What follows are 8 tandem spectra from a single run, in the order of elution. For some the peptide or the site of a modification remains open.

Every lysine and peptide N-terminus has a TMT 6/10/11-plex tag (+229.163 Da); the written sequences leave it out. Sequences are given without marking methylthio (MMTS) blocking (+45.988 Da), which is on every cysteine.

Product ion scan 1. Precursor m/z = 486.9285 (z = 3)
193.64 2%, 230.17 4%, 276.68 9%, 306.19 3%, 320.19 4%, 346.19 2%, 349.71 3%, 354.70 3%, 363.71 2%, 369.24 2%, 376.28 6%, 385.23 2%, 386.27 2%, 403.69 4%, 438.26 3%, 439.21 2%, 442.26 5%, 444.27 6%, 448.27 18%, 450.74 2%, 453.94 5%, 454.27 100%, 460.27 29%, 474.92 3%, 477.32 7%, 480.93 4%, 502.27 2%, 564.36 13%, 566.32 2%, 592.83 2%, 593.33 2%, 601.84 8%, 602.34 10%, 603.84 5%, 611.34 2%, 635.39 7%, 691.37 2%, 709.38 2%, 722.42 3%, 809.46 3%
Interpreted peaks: 193.64 = b1²⁺, 230.17 = intact tag, 276.68 = b3-H3PO4²⁺, 320.19 = b4-H3PO4²⁺, 363.71 = b5-H3PO4²⁺, 376.28 = y1, 386.27 = b1, 403.69 = b5-H2O²⁺, 439.21 = b6-H2O²⁺, 454.27 = prec-H3PO4³⁺, 477.32 = y2, 480.93 = prec-H2O³⁺, 564.36 = y3, 635.39 = y4, 722.42 = y5, 809.46 = y6
Assignment: RPS(+79.97)SSASTK (secure)
Mass error: -0.6 ppm | Explained intensity: 59%

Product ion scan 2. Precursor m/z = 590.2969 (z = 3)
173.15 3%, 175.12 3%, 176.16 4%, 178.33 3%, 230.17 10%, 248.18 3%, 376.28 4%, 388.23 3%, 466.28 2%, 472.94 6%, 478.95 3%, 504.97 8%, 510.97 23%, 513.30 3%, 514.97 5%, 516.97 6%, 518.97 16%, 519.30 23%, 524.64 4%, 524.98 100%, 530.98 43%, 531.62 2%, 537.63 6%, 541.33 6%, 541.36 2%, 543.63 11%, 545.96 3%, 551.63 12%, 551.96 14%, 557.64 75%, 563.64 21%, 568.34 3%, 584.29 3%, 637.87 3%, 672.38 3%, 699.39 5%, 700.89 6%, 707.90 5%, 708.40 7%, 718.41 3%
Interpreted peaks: 175.12 = y1, 230.17 = intact tag, 388.23 = y5-H3PO4²⁺, 466.28 = y6-H3PO4²⁺, 557.64 = prec-H3PO4³⁺, 584.29 = prec-H2O³⁺, 637.87 = y9-H3PO4²⁺
Assignment: S(+79.97)LTERS(+79.97)SSKR (outside chance); alternatively S(+79.97)LTERSSS(+79.97)KR (outside chance); alternatively S(+79.97)LTERSS(+79.97)SKR (outside chance)
The doubt is over which residue is modified.

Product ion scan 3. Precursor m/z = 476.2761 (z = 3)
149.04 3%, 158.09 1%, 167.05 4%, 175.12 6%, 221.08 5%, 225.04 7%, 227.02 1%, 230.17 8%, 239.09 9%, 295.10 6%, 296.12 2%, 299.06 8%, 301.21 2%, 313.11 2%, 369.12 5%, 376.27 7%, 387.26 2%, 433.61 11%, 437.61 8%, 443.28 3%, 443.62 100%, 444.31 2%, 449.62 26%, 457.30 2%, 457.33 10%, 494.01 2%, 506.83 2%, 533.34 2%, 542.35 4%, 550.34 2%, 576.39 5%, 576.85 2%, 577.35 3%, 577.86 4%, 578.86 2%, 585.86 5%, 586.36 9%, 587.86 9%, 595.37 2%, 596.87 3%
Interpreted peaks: 158.09 = y1-NH3, 175.12 = y1, 230.17 = intact tag, 301.21 = b1, 387.26 = y5²⁺, 443.62 = prec-H3PO4³⁺, 457.30 = b5-H3PO4²⁺, 457.33 = KV internal, 506.83 = b6-H3PO4²⁺, 542.35 = b7-H3PO4²⁺, 577.86 = b8-H3PO4²⁺
Assignment: AVS(+79.97)SKVAAR (uncertain); alternatively AVSS(+79.97)KVAAR (uncertain)
The doubt is over which residue is modified.

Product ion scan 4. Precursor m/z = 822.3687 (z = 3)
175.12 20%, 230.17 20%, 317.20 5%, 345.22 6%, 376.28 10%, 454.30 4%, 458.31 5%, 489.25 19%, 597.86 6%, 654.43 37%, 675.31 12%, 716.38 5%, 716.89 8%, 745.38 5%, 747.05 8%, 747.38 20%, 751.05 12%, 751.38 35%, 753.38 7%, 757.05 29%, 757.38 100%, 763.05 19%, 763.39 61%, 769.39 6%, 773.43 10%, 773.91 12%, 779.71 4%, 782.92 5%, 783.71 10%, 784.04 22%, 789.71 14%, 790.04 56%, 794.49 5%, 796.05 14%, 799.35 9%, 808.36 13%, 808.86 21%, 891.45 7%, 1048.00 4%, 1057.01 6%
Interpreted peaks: 175.12 = y1, 230.17 = intact tag, 317.20 = b1, 345.22 = y3, 458.31 = y4, 489.25 = b3, 654.43 = y6, 675.31 = b5, 789.71 = prec-H3PO4³⁺, 794.49 = y8-H3PO4
Assignment: SGDGES(+79.97)SEGGSSARAS(+79.97)PVLAVR (outside chance); alternatively SGDGESSEGGS(+79.97)SARAS(+79.97)PVLAVR (outside chance); alternatively SGDGESSEGGSS(+79.97)ARAS(+79.97)PVLAVR (outside chance); alternatively SGDGESS(+79.97)EGGSSARAS(+79.97)PVLAVR (outside chance)
The doubt is over which residue is modified.

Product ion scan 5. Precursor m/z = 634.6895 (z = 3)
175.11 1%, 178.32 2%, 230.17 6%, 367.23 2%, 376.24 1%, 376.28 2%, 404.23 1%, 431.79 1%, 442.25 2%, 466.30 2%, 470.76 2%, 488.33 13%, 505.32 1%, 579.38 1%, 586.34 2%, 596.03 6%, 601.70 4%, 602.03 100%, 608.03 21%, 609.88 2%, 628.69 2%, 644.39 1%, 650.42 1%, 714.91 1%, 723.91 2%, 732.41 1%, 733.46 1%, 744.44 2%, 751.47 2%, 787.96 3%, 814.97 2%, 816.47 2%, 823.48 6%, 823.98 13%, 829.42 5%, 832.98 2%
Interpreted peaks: 230.17 = intact tag, 376.24 = a2, 376.28 = y1, 404.23 = b2, 431.79 = y3²⁺, 488.33 = y4²⁺, 505.32 = y2, 586.34 = b4-H3PO4, 602.03 = prec-H3PO4³⁺, 609.88 = y6²⁺, 628.69 = prec-H2O³⁺, 644.39 = y7-H3PO4²⁺, 714.91 = b9-H3PO4²⁺, 744.44 = y9-H3PO4²⁺, 829.42 = b6-H3PO4
Assignment: SSIS(+79.97)QDLKEK (secure)
Mass error: -0.7 ppm | Explained intensity: 65%

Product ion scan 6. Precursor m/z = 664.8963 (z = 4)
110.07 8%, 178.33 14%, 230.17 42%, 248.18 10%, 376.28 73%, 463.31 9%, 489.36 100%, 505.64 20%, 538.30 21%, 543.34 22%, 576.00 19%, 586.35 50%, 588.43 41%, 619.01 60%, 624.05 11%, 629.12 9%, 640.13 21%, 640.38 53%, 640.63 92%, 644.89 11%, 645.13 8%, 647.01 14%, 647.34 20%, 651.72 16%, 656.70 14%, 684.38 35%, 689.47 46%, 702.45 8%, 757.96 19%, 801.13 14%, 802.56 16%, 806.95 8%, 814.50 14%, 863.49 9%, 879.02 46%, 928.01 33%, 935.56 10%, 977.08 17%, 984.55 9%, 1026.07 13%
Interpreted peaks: 230.17 = intact tag, 376.28 = y1, 489.36 = y2, 538.30 = b8³⁺, 576.00 = b9³⁺, 588.43 = y3, 619.01 = b10³⁺, 656.70 = b11³⁺, 689.47 = y4, 757.96 = b8-H3PO4²⁺, 802.56 = y5, 806.95 = b8²⁺, 814.50 = b9-H3PO4²⁺, 863.49 = b9²⁺, 879.02 = b10-H3PO4²⁺, 928.01 = b10²⁺, 935.56 = b11-H3PO4²⁺, 984.55 = b11²⁺, 1026.07 = b12-H2O²⁺
Assignment: KTKS(+79.97)AAEELELTVLK (favoured); alternatively KT(+79.97)KSAAEELELTVLK (outside chance)
The doubt is over which residue is modified.

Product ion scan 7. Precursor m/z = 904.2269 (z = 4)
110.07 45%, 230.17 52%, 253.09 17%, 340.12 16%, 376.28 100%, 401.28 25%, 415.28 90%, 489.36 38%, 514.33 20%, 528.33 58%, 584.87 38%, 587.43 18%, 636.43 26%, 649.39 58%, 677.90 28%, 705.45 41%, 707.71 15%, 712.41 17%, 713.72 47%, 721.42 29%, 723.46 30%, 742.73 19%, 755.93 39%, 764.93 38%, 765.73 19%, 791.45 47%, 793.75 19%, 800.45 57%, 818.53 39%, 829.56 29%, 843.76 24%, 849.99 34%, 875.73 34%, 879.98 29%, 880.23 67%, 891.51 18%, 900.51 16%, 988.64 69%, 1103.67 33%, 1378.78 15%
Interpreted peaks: 110.07 = immonium H, 230.17 = intact tag, 253.09 = HD internal, 340.12 = SHD internal, 376.28 = y1, 415.28 = b3²⁺, 489.36 = y2, 528.33 = b5²⁺, 584.87 = b6²⁺, 587.43 = b1, 636.43 = y3, 649.39 = b7²⁺, 677.90 = b8²⁺, 705.45 = y4-H3PO4, 712.41 = b9-H2O²⁺, 713.72 = b16³⁺, 721.42 = b9²⁺, 742.73 = b17³⁺, 755.93 = b10-H2O²⁺, 764.93 = b10²⁺, 791.45 = b11-H2O²⁺, 800.45 = b11²⁺, 818.53 = y5-H3PO4, 829.56 = b3, 849.99 = b12²⁺, 891.51 = b13-H2O²⁺, 900.51 = b13²⁺, 988.64 = y7-H3PO4
Assignment: KIEPELEGSSAVTSHDSSTNGLIS(+79.97)FIK (secure)
Mass error: -3.1 ppm | Explained intensity: 77%

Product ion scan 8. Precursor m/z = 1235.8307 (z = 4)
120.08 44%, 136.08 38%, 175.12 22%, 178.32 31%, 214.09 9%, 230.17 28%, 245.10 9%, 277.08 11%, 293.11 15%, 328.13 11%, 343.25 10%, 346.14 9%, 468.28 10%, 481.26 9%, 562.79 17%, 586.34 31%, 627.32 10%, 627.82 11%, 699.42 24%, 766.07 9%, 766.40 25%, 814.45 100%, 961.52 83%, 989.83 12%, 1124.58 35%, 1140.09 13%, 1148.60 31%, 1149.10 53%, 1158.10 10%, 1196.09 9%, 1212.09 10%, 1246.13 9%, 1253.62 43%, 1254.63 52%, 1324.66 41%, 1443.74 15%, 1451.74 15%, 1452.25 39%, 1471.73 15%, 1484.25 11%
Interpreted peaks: 120.08 = immonium F, 136.08 = immonium Y, 175.12 = y1, 230.17 = intact tag, 245.10 = PM(+15.99) internal, 277.08 = M(+15.99)E internal, 293.11 = YE internal, 328.13 = PM(+15.99)T-H2O internal, 343.25 = b1, 346.14 = PM(+15.99)T internal, 468.28 = y3, 586.34 = b3, 699.42 = b4, 814.45 = b5, 961.52 = b6, 1124.58 = b7, 1148.60 = y17-H3PO4²⁺, 1149.10 = y17-H3PO4²⁺ isotope, 1253.62 = b8, 1254.63 = y19-H3PO4²⁺, 1324.66 = b9, 1443.74 = a10, 1471.73 = b10
Assignment: LNEIDFYEAFM(+15.99)EEPM(+15.99)TIPDKPNSEEEIVS(+79.97)FVEEHRR (uncertain); alternatively LNEIDFYEAFM(+15.99)EEPM(+15.99)TIPDKPNS(+79.97)EEEIVSFVEEHRR (uncertain)
The doubt is over which residue is modified.

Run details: The sample was sourced from Mus musculus. Conditions of this sample: strain: C57BL/6J; material: quadriceps muscle; extract: TiO2 phosphopeptide enrichment (acetyl-lysine flow-through); sex: female; mixed groups: young, aged, aged + Corylin, pooled reference. Enzymatic digestion was performed using trypsin. Acquisition instrument: Orbitrap Fusion Lumos.